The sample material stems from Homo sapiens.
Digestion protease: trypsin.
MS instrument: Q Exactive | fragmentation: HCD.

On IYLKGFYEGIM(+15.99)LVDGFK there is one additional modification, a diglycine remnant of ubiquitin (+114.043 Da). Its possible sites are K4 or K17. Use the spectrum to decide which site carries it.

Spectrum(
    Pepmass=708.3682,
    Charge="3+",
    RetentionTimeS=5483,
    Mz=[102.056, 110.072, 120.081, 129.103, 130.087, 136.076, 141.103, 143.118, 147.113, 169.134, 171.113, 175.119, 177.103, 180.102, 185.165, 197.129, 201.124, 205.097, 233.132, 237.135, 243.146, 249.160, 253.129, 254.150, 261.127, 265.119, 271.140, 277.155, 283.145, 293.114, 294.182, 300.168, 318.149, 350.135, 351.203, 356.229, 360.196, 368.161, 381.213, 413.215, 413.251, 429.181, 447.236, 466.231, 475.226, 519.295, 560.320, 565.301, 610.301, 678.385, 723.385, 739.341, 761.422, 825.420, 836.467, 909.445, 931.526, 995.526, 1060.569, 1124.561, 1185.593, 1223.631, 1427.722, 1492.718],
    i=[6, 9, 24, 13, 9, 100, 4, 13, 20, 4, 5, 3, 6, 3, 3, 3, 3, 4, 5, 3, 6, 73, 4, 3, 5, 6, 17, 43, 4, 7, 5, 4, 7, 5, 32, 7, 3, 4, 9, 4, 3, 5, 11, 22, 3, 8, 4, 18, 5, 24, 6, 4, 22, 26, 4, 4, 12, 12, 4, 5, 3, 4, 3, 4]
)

Agreement with y3 at 351.203, y6 at 678.385 and y7 at 825.420 is found for K4 but not for K17. Site assignment: K4 (IYLK(+114.04)GFYEGIM(+15.99)LVDGFK).

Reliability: firm, 99%
Explained peaks: {"102.06": "imm(E)", "120.08": "imm(F)", "129.10": "y1-H2O", "130.09": "y1-NH3", "136.08": "imm(Y)", "143.12": "internal GI-CO", "147.11": "y1", "171.11": "internal GI", "177.10": "internal GF-CO", "205.10": "internal GF", "233.13": "internal IM(+15.99)-CO", "249.16": "a2", "261.13": "internal IM(+15.99)", "265.12": "internal YE-CO", "277.16": "b2", "293.11": "internal YE", "294.18": "y2", "300.17": "internal K(+114.04)G", "318.15": "internal GIM(+15.99)", "350.14": "internal YEG", "351.20": "y3", "356.23": "internal LK(+114.04)", "360.20": "internal M(+15.99)LV", "368.16": "internal GFY", "381.21": "y7-CH4SO^2", "413.22": "y7^2", "413.25": "internal LK(+114.04)G", "447.24": "internal K(+114.04)GF", "466.23": "y4", "475.23": "internal M(+15.99)LVD", "519.30": "internal YLK(+114.04)", "560.32": "internal LK(+114.04)GF", "565.30": "y5", "610.30": "internal K(+114.04)GFY", "678.39": "y6", "761.42": "y7-CH4SO", "825.42": "y7", "836.47": "b6", "931.53": "y9-CH4SO", "995.53": "y9", "1060.57": "y10-CH4SO", "1124.56": "y10", "1185.59": "b9", "1223.63": "y11-CH4SO", "1427.72": "y13-CH4SO"}